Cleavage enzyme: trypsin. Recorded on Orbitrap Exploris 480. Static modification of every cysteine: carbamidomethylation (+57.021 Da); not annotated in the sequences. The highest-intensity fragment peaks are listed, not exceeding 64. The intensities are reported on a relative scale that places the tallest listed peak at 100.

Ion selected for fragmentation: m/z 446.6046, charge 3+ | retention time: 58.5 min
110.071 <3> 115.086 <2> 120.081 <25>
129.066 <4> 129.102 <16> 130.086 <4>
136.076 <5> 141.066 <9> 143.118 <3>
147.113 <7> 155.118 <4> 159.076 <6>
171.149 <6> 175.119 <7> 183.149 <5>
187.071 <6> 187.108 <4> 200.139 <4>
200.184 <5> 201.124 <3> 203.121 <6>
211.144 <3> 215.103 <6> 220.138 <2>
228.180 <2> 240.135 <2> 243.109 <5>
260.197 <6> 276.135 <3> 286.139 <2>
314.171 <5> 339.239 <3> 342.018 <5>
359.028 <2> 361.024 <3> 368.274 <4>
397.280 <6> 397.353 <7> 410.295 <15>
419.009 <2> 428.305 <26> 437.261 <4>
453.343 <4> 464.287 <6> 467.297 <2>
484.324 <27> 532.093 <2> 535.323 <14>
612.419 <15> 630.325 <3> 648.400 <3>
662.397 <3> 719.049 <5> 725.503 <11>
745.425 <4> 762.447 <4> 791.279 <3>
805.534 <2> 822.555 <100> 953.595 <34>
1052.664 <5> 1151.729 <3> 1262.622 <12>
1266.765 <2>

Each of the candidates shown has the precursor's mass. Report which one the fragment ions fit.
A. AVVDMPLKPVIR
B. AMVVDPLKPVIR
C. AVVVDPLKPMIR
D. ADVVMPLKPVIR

Answer: D
Tally of matched b and y ions: 7 for A, 6 for B, 2 for C and 11 for D.

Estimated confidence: 99%
Marked peaks:
- y(1), 175.119
- y(4), 484.324
- y(5), 612.419
- y(6), 725.503
- y(7), 822.555
- y(8), 953.595
- y(9), 1052.664
- y(10), 1151.729
- y(11), 1266.765
- b(2), 187.071
- b(3), 286.139
- y(4)-NH3, 467.297
- y(7)-NH3, 805.534
- a(2), 159.076
- int. PL-CO, 183.149
- int. DV-CO, 187.108
- int. PL, 211.144
- int. DV, 215.103
- int. DVV, 314.171
- int. PLK, 339.239